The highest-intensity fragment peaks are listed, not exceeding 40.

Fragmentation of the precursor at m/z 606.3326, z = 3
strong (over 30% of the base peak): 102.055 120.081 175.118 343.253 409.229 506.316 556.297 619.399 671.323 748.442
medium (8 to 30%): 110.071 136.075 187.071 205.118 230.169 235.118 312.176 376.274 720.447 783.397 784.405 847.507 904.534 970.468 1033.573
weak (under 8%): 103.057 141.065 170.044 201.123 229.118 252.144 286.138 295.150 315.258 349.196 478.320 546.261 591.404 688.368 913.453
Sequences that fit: {"[TMT6plex]-LYIEVGELDFPHR": "99%"}
PTMs: a TMT 6/10/11-plex tag on the N-terminus | Molecular formula: C82[13C]4H130N19[15N]O23 | Mass error: +2.1 ppm | Explained intensity: 93% | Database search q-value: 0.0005 | Precursor neutral mass: 1815.976 Da | Residues the ladder does not order: none
Annotated peaks:
- 175.118: y(1)
- 312.176: y(2)
- 409.229: y(3)
- 205.118: y(3)++
- 556.297: y(4)
- 671.323: y(5)
- 784.405: y(6)
- 913.453: y(7)
- 970.468: y(8)
- 343.253: b(1)
- 506.316: b(2)
- 619.399: b(3)
- 748.442: b(4)
- 847.507: b(5)
- 904.534: b(6)
- 1033.573: b(7)
- 295.150: y(2)-NH3
- 315.258: a(1)
- 478.320: a(2)
- 591.404: a(3)
- 720.447: a(4)
- 187.071: internal-GE
- 201.123: internal-EV-CO
- 229.118: internal-EV
- 235.118: internal-PH
- 286.138: internal-EVG
- 102.055: immonium E
- 110.071: immonium H
- 120.081: immonium F
- 136.075: immonium Y
- 230.169: whole tag

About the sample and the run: Taxonomy: Nematostella vectensis. Enzyme: trypsin. Instrument | Q Exactive.